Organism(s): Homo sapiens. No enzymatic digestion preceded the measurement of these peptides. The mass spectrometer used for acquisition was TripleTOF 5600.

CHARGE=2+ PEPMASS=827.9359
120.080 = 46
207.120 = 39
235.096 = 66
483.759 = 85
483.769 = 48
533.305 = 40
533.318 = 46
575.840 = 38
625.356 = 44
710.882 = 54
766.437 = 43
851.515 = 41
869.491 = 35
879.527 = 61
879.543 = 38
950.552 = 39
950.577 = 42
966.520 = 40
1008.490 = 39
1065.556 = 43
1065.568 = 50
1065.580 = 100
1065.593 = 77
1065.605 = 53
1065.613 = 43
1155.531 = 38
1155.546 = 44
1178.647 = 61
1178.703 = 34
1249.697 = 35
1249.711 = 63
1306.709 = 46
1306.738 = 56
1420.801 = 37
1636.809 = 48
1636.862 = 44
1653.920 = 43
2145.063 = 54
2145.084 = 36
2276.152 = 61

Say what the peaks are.
235.096 y2 | 533.305 b9^2 | 625.356 b11^2 | 710.882 b13^2 | 766.437 b6 | 879.527 b7 | 950.552 b8 | 1008.490 y10-H2O | 1065.580 b9 | 1178.647 b10 | 1249.711 b11 | 1306.738 b12 | 1420.801 b13

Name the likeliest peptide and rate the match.
VPLYRHIADLAGNSE [near certain]